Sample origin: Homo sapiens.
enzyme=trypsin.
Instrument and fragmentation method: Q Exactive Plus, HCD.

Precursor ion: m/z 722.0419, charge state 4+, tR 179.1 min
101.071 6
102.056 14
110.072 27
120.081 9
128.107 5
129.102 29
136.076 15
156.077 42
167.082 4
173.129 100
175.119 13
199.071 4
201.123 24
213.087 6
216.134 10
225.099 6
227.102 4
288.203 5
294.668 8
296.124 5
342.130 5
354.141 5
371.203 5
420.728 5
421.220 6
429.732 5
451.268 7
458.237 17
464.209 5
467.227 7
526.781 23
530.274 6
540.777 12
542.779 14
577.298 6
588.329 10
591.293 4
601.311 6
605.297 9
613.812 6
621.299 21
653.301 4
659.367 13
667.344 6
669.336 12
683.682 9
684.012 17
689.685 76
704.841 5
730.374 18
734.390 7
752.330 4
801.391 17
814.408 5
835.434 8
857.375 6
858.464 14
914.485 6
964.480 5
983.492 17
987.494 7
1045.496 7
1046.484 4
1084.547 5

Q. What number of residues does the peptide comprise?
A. Length: 23 residues.

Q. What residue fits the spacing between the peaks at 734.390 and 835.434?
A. Measured gap 101.044 versus residue mass 101.048: a match to threonine (T).

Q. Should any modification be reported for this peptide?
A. Yes, namely phosphorylation on T11 and phosphorylation on T13.

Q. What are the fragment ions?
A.
immonium Q: 101.071
immonium E: 102.056
immonium H: 110.072
immonium F: 120.081
immonium Y: 136.076
y1: 156.077
a2: 173.129
b2: 201.123
int. SHE: 354.141
y3: 371.203
int. LLSH: 451.268
y4: 458.237
int. LSHE: 467.227
y5: 621.299
y11-H3PO4++: 653.301
b6: 667.344
y6: 734.390
b7: 814.408
y7: 835.434
y8: 964.480

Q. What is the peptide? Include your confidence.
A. {"SLLSHEFQDET(+79.97)DT(+79.97)EEETLYSSKH": "fairly confident"}

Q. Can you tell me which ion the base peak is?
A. At m/z 173.129: a2, corresponding to the first 2 residues (SL), charge 1+, minus CO.

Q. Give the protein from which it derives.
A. Carboxypeptidase D (CPD, O75976), residues 1358 to 1380.

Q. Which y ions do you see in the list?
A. y1, y3, y4, y5, y6, y7 and y8.